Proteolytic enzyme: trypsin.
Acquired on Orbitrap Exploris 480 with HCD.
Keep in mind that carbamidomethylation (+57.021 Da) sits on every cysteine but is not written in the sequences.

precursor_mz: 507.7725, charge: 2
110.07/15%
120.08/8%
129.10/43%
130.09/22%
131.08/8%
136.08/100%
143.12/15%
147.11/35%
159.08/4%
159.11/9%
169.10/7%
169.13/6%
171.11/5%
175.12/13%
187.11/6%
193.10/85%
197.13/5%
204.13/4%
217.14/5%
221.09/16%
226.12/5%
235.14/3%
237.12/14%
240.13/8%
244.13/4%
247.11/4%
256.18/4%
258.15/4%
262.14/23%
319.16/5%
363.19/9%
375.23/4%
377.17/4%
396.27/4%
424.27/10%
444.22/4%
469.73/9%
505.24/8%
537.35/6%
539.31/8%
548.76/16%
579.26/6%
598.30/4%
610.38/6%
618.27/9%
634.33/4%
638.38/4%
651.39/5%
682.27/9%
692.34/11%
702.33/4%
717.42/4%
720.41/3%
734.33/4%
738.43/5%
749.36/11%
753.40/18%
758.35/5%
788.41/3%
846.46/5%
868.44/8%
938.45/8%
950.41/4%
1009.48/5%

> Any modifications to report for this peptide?
No, nothing to report.

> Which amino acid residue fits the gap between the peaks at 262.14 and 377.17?
The spacing comes out at 115.03. That corresponds to aspartate (D), residue mass 115.03.

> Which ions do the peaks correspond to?
m/z 129.10: y1-H2O
m/z 130.09: y1-NH3
m/z 147.11: y1
m/z 244.13: y2-H2O
m/z 256.18: b2
m/z 262.14: y2
m/z 377.17: y3
m/z 539.31: b4
m/z 610.38: a5
m/z 638.38: b5
m/z 753.40: b6
m/z 868.44: b7

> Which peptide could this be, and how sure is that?
RVPWVDDK (prob. 0.98)

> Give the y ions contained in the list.
y1, y2 and y3.

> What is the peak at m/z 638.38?
m/z 638.38 corresponds to b5, i.e. the first 5 residues (RVPWV), charge 1+.